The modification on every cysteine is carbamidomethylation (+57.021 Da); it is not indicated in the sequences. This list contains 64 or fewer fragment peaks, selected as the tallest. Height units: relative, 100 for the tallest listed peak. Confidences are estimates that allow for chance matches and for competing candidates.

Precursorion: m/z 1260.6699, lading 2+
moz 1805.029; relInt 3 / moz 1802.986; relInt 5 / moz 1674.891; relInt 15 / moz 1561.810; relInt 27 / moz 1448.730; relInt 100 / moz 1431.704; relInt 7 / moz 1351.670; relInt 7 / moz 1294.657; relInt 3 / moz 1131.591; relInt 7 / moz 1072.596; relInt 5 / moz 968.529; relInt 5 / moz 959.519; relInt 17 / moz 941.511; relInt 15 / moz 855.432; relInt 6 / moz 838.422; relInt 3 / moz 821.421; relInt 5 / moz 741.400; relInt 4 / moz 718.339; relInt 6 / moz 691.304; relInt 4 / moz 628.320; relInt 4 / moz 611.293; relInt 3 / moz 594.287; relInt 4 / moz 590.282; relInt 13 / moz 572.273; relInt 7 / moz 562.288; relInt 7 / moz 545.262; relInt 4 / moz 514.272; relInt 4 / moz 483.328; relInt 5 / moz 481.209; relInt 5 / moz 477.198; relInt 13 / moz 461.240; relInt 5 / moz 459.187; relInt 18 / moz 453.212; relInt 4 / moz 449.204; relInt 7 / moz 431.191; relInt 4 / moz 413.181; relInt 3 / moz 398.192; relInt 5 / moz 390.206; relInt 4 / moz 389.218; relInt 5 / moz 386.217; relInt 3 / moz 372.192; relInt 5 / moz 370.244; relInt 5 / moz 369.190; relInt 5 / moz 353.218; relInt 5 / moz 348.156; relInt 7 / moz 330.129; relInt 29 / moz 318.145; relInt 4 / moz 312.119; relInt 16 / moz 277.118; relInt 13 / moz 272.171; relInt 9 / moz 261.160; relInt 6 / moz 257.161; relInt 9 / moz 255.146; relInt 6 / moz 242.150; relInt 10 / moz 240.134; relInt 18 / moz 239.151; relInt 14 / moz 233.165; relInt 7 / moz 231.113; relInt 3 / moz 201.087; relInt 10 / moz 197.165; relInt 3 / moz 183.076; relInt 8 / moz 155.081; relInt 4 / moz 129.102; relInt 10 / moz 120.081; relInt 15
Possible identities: {"EAEFLQKLLPGYYINLNQNPR": "99%"}
Elemental formula: C116H178N30O33
Bonds covered: 18 of 20
Identified fragments: 120.081 (imm. F), 155.081 (int PG), 183.076 (b2-H2O), 201.087 (b2), 233.165 (int FL-CO), 242.150 (int LQ), 255.146 (y2-NH3), 257.161 (int QK), 261.160 (int FL), 272.171 (y2), 277.118 (int EF), 312.119 (b3-H2O), 318.145 (int PGY), 330.129 (b3), 348.156 (int AEF), 369.190 (y3-NH3), 370.244 (int LQK), 386.217 (y3), 389.218 (int FLQ), 449.204 (a4), 459.187 (b4-H2O), 461.240 (int AEFL), 477.198 (b4), 481.209 (int PGYY), 483.328 (int LQKL), 514.272 (y4), 562.288 (a5), 572.273 (b5-H2O), 590.282 (b5), 594.287 (int PGYYI), 611.293 (y5-NH3), 628.320 (y5), 718.339 (b6), 741.400 (y6), 838.422 (y7-NH3), 855.432 (y7), 941.511 (b8-H2O), 959.519 (b8), 968.529 (y8), 1072.596 (b9), 1131.591 (y9), 1294.657 (y10), 1351.670 (y11), 1431.704 (y12-NH3), 1448.730 (y12), 1561.810 (y13), 1674.891 (y14), 1802.986 (y15)

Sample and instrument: The experiment used HCD for fragmentation. Source: synthetic peptides.